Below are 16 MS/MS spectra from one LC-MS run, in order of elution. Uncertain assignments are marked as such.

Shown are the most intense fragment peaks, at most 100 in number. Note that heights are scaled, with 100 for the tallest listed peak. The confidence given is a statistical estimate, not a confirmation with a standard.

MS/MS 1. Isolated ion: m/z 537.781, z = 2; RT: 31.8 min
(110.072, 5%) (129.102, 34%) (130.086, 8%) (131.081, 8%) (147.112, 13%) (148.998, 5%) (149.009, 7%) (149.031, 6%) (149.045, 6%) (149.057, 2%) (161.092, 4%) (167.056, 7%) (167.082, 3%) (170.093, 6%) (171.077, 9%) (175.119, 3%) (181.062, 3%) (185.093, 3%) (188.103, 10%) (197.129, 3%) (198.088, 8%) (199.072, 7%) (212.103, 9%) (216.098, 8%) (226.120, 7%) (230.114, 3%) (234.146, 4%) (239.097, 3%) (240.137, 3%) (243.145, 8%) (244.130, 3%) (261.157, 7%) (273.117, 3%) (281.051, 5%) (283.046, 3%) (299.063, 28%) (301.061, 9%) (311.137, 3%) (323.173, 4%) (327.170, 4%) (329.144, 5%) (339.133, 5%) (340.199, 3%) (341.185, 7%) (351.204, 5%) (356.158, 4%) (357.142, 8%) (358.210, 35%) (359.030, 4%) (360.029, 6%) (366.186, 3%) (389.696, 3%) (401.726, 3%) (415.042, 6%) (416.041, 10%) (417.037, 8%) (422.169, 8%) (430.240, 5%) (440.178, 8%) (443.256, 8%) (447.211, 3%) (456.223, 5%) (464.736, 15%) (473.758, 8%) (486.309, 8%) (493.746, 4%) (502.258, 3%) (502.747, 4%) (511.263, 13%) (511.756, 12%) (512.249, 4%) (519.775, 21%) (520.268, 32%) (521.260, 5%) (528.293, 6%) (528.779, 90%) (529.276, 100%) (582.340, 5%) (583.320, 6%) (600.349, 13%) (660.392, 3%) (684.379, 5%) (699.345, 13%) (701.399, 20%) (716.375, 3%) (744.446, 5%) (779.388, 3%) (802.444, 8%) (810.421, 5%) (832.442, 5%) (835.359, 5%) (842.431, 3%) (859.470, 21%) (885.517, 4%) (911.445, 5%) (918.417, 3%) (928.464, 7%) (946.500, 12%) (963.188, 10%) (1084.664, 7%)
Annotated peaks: -
Leading candidate: none found

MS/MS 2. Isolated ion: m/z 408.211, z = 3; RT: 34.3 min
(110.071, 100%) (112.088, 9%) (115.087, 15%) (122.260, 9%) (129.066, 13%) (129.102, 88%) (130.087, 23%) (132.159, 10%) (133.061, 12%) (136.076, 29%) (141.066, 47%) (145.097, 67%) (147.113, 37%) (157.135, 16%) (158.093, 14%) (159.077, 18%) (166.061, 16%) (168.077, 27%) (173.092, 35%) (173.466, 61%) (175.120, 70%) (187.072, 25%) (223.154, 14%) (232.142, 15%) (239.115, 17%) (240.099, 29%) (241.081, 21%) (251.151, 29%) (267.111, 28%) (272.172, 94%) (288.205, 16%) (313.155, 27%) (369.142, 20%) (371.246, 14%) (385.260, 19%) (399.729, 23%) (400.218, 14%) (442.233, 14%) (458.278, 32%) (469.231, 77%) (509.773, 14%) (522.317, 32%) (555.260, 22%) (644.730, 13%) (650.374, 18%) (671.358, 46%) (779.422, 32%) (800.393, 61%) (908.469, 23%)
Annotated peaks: -
Leading candidate: no peptide assigned

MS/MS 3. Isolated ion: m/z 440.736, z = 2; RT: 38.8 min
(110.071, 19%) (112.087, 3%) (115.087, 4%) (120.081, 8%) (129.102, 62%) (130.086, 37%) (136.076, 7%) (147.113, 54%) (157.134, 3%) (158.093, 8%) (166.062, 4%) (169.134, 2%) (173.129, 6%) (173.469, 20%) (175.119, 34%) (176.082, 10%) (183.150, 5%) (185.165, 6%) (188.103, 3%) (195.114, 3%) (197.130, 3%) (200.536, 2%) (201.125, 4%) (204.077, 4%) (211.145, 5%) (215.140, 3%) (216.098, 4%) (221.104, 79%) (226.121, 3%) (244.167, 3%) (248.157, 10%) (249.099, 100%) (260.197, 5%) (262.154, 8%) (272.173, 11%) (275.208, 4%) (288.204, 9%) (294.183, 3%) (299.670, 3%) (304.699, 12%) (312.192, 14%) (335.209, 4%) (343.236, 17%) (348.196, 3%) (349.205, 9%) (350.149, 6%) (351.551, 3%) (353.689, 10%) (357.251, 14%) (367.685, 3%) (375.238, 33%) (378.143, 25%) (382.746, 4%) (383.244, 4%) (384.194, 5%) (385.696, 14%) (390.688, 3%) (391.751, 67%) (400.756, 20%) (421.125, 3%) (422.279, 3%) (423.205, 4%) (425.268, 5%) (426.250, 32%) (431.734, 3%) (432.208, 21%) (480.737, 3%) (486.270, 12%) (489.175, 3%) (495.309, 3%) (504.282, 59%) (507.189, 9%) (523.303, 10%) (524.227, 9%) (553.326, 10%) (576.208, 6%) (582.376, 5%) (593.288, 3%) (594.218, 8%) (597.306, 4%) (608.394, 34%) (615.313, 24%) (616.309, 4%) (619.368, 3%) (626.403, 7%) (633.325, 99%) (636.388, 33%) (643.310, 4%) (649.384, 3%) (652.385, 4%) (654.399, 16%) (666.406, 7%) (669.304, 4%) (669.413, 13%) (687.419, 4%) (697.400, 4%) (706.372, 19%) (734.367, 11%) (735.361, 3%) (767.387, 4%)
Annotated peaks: -
Leading candidate: none found

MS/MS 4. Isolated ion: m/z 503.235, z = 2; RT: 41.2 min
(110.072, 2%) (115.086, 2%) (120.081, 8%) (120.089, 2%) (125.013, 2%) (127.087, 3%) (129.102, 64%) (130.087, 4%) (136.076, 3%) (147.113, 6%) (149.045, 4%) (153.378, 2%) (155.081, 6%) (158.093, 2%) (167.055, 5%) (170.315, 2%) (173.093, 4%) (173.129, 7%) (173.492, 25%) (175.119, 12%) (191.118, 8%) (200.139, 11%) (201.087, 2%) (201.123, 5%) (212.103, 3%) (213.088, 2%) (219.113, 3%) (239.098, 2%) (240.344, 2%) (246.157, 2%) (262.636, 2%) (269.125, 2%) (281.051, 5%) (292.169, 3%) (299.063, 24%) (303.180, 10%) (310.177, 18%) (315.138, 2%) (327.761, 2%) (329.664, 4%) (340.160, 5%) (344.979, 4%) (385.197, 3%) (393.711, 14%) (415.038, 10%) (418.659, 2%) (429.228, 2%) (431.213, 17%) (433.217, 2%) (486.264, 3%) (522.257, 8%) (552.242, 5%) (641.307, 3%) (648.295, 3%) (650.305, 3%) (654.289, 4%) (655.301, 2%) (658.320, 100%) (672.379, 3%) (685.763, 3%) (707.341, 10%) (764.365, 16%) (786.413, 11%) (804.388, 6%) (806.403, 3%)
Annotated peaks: -
Leading candidate: unidentified

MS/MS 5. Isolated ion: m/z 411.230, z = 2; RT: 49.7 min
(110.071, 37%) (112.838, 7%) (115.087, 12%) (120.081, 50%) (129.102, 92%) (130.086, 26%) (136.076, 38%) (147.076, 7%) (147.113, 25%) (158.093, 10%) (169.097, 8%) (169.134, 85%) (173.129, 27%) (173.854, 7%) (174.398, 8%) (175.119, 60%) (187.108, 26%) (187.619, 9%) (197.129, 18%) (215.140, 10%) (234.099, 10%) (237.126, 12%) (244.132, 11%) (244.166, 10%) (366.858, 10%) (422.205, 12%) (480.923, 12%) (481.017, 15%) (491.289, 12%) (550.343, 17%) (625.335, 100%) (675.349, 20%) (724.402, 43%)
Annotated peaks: -
Leading candidate: unidentified

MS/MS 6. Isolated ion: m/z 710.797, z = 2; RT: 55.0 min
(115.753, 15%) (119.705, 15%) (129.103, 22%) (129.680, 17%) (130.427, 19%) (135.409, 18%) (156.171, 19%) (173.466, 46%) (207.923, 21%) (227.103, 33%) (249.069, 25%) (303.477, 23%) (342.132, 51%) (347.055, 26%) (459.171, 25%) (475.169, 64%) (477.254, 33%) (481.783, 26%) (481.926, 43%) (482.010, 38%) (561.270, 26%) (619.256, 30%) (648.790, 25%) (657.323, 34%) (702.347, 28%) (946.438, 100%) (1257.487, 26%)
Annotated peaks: -
Leading candidate: no confident match

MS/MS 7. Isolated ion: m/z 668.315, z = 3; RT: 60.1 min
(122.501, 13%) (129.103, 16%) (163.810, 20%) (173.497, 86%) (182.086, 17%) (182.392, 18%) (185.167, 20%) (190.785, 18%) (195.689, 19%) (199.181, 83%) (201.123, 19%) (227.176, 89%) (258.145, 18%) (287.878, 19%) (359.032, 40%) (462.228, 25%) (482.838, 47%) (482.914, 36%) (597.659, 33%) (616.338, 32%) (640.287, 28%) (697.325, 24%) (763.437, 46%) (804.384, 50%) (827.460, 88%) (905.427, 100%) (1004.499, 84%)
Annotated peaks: -
Leading candidate: unassigned

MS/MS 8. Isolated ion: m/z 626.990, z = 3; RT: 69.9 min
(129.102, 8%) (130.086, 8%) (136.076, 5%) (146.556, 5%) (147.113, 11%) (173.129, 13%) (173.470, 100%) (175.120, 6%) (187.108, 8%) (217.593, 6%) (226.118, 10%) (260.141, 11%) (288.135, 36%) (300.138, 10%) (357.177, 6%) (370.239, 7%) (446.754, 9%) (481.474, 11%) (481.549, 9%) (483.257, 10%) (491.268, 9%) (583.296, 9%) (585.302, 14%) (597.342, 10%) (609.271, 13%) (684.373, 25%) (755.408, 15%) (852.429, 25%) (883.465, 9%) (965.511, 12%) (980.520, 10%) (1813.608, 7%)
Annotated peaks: -
Leading candidate: unknown

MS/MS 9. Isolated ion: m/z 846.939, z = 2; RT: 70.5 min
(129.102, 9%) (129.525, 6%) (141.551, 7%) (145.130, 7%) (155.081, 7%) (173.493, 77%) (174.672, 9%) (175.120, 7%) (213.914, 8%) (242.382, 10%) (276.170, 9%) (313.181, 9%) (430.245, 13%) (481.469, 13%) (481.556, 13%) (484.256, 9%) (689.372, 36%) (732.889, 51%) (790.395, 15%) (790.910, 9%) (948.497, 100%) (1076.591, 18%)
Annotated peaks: -
Leading candidate: no confident match

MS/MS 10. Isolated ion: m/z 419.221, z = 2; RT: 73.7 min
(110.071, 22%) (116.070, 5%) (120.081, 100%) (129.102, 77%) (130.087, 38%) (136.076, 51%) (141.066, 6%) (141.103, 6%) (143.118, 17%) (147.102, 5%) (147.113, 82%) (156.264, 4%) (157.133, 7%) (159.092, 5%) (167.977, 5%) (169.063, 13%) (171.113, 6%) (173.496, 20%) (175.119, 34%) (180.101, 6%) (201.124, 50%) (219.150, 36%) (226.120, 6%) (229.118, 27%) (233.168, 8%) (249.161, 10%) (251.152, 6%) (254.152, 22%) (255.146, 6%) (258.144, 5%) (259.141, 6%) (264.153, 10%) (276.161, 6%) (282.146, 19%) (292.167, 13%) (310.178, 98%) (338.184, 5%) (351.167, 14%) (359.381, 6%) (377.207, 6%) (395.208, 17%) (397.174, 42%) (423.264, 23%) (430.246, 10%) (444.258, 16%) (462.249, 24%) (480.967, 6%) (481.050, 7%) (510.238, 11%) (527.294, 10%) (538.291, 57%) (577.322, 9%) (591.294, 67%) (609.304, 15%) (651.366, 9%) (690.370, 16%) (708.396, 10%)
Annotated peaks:
| m/z | ion |
|---|---|
| 129.102 | y1-H2O |
| 130.087 | y1-NH3 |
| 136.076 | imm. Y |
| 147.113 | y1 |
| 169.063 | b2-H2O |
| 282.146 | b3-H2O |
| 292.167 | y2-H2O |
| 310.178 | y2 |
| 397.174 | b4-H2O |
| 423.264 | y3 |
| 538.291 | y4 |
| 651.366 | y5 |
| 708.396 | y6 |
Leading candidate: EGLDIYK, 0.98
Explained intensity: 44%; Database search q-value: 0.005; From protein: Phosphatidylinositol-binding clathrin assembly protein (PICALM, Q13492)

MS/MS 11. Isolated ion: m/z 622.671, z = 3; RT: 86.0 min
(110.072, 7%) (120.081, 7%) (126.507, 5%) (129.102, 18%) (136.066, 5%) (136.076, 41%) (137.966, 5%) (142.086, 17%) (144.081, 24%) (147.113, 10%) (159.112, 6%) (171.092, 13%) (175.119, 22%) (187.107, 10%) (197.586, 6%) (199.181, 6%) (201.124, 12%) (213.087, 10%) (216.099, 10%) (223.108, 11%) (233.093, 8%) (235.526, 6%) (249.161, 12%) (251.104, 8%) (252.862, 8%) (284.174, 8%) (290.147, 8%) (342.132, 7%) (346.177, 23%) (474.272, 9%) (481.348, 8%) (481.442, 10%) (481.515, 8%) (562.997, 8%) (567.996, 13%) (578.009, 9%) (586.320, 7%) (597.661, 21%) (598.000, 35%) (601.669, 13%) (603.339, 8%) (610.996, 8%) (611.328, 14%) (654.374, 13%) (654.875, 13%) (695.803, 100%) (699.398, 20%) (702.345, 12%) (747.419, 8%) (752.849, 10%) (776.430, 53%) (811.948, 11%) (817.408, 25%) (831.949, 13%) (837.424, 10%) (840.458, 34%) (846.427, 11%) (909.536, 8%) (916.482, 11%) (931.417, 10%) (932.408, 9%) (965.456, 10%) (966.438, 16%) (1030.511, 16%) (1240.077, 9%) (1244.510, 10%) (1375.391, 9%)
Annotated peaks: -
Leading candidate: unidentified

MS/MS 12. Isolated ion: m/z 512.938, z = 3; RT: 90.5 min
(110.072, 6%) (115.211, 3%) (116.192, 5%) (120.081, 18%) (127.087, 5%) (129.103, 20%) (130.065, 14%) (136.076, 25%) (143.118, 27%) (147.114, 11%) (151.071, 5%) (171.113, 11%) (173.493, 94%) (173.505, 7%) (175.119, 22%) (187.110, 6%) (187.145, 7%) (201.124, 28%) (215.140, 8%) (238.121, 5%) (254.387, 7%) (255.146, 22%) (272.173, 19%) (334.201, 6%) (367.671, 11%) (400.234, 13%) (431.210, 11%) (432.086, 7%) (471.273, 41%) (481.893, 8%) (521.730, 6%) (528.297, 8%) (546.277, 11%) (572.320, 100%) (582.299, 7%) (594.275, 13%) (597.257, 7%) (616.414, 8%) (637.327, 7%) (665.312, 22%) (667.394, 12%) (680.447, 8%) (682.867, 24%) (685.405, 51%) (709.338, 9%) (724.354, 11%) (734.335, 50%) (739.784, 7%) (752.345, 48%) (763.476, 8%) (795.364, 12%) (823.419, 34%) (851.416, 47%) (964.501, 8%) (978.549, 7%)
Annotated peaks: -
Leading candidate: unknown

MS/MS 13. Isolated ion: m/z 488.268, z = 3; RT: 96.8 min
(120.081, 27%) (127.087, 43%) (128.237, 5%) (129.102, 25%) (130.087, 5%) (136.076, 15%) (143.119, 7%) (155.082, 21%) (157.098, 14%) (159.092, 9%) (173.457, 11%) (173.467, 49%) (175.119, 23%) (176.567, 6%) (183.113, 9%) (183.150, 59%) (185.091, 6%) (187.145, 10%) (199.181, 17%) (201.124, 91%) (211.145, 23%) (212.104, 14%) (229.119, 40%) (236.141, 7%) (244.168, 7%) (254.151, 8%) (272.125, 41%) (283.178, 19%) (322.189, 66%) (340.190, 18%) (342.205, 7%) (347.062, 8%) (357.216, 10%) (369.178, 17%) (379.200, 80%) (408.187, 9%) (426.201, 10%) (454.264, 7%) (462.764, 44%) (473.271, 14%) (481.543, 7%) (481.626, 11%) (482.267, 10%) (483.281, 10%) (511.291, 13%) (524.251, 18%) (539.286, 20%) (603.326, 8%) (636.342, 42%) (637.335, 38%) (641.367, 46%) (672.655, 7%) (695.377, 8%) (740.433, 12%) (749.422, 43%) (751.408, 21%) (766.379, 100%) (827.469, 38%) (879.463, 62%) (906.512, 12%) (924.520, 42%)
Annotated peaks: -
Leading candidate: unidentified

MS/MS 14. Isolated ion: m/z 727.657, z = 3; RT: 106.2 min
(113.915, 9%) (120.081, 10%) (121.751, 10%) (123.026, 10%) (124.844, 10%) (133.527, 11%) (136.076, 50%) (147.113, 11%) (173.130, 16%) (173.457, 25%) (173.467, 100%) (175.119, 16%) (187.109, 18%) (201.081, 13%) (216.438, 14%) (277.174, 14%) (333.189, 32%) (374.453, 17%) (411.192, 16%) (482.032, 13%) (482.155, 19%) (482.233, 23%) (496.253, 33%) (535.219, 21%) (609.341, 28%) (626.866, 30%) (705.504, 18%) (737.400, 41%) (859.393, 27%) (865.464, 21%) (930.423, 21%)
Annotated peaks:
| m/z | ion |
|---|---|
| 136.076 | imm. Y |
| 175.119 | y1 |
| 333.189 | y3 |
| 496.253 | y4 |
| 535.219 | b4 |
| 609.341 | y5 |
| 737.400 | y6 |
| 865.464 | y7 |
Leading candidate: NQEYIC(cm)TQDYQQLYGTR, 0.90
Explained intensity: 35%; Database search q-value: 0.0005; From protein: Actin-binding LIM protein 3 (ABLIM3, O94929)

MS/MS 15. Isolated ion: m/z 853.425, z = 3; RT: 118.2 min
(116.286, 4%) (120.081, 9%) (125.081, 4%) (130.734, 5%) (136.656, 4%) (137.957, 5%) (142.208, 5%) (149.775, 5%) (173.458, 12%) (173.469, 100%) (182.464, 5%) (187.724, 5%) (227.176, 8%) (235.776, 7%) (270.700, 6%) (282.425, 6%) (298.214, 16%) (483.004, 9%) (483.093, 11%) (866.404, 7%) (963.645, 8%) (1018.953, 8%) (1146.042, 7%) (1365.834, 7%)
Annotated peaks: -
Leading candidate: none found

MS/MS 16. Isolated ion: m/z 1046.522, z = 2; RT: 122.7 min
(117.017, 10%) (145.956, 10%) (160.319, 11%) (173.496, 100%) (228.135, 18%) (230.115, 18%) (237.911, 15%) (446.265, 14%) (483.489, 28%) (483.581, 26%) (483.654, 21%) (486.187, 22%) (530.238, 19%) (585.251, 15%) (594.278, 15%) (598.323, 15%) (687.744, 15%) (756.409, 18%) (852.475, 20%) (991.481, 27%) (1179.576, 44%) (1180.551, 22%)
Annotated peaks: -
Leading candidate: none found

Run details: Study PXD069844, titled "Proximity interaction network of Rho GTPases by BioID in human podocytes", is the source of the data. The sample originates from Homo sapiens. Sample conditions: material: immortalized podocytes, streptavidin pulldown; treatment: BioID bait Rac1; genotype: wild type. The protein sample was treated with trypsin for digestion. The instrument was Orbitrap Fusion.